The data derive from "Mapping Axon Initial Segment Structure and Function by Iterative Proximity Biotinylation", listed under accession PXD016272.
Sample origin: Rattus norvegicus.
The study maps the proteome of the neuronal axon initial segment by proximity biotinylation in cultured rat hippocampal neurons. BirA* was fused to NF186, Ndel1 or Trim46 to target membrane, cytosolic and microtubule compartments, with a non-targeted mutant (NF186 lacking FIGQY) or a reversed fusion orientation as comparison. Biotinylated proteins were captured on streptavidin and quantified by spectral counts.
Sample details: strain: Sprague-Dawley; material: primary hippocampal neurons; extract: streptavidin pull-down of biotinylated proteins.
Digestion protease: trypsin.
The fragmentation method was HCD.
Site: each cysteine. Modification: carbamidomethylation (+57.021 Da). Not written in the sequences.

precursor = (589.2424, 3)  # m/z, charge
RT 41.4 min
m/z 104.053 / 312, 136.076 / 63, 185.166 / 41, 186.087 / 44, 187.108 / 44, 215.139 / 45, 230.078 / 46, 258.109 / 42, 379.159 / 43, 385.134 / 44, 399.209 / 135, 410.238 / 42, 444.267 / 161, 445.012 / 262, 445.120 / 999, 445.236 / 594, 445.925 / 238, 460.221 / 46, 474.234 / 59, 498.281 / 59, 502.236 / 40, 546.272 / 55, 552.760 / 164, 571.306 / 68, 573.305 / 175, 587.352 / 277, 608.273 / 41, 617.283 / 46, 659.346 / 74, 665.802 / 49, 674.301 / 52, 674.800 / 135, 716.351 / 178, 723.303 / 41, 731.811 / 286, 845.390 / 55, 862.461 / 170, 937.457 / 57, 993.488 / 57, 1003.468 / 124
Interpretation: DGMDNETGTESMVSHR
Confidence in the match: 0.99
Calculated mass: 1764.7043 Da
Backbone bonds with an ion: 9 of 15
From protein: Segment polarity protein dishevelled homolog DVL-1 (Dvl1, Q9WVB9)
Species: Rattus norvegicus
Residues the ladder does not order: D1-M3, G8-T9, S11-M12, S14-R16
Matched peaks:
104.053: imm(M)
399.209: y3+
498.281: y4+
502.236: y9++
552.760: y10++
608.273: y11-H2O++
617.283: y11++
674.301: y12++
716.351: y6+
723.303: y13-NH3++
731.811: y13++
845.390: y7+
1003.468: y9+